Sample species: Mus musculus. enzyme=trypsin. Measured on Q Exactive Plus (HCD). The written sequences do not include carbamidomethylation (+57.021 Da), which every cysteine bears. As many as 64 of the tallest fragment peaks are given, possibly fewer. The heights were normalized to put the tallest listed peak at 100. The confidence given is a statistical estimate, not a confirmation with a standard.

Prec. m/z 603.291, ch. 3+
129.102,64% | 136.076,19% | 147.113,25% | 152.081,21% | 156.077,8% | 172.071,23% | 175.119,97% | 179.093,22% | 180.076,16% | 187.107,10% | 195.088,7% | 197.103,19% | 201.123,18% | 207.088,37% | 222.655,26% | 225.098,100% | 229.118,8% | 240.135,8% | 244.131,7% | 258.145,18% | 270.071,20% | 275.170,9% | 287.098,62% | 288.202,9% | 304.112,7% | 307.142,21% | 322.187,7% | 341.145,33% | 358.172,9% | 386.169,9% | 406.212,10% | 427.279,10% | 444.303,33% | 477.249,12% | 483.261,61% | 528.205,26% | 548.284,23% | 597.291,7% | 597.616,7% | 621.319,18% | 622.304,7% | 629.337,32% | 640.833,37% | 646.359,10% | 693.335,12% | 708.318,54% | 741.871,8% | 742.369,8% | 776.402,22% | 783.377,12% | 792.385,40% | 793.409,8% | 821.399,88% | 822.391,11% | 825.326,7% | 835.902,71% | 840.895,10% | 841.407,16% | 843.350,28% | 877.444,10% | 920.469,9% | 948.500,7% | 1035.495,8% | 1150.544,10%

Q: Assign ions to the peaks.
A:
175.119: y1
444.303: y3
222.655: y3²⁺
646.359: y5
483.261: y8²⁺
640.833: y11²⁺
792.385: y14²⁺
835.902: y15²⁺
225.098: b2
528.205: b5
843.350: b8
427.279: y3-NH3
629.337: y5-NH3
776.402: y6-NH3
877.444: y7-NH3
1150.544: y10-NH3
783.377: y14-H2O²⁺
207.088: b2-H2O
197.103: a2
597.291: prec-H2O³⁺
597.616: prec-NH3³⁺
201.123: internal-LS
229.118: internal-DL
304.112: internal-TSD

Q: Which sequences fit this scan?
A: HSTSDLSDATFSDIRR [99%]

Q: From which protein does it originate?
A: Rho GTPase-activating protein 23 (Arhgap23, Q69ZH9), residues 672 to 687.

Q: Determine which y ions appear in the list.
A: y1, y3, y5, y8, y11, y14 and y15.

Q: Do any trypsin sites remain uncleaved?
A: 1 (after R15).

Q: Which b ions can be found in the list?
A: b2, b5 and b8.